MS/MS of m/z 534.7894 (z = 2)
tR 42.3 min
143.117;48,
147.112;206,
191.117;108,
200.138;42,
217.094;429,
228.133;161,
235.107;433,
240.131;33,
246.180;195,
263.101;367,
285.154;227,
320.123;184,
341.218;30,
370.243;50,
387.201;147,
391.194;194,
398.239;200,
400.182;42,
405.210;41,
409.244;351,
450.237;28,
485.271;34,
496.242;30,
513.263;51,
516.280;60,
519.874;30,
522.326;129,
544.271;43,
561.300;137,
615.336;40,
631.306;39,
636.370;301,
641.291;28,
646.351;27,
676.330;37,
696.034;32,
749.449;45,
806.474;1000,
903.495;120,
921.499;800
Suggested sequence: FDGLNLYVK - 0.99
Formula: C51H77N11O14
Monoisotopic mass: 1067.5651 Da
Precursor mass error: -0.8 ppm
Cleavages seen: 8 of 8
Observed mass: 1067.564 Da
Peak assignments:
143.117;48 <?>,
147.112;206 <y1>,
191.117;108 <?>,
200.138;42 <internal LN-CO>,
217.094;429 <?>,
228.133;161 <internal LN>,
235.107;433 <a2>,
240.131;33 <?>,
246.180;195 <y2>,
263.101;367 <b2>,
285.154;227 <internal GLN>,
320.123;184 <b3>,
341.218;30 <internal LNL>,
370.243;50 <?>,
387.201;147 <?>,
391.194;194 <internal NLY>,
398.239;200 <internal GLNL>,
400.182;42 <internal DGLN>,
405.210;41 <?>,
409.244;351 <y3>,
450.237;28 <?>,
485.271;34 <?>,
496.242;30 <?>,
513.263;51 <?>,
516.280;60 <?>,
519.874;30 <?>,
522.326;129 <y4>,
544.271;43 <?>,
561.300;137 <?>,
615.336;40 <?>,
631.306;39 <?>,
636.370;301 <y5>,
641.291;28 <?>,
646.351;27 <?>,
676.330;37 <?>,
696.034;32 <?>,
749.449;45 <y6>,
806.474;1000 <y7>,
903.495;120 <y8-H2O>,
921.499;800 <y8>

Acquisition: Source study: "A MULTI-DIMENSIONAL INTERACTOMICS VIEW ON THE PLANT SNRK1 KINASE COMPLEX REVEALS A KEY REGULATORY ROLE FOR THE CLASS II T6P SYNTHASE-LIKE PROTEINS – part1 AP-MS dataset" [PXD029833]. The sample under study is from Arabidopsis thaliana. Proteolysis was carried out with trypsin.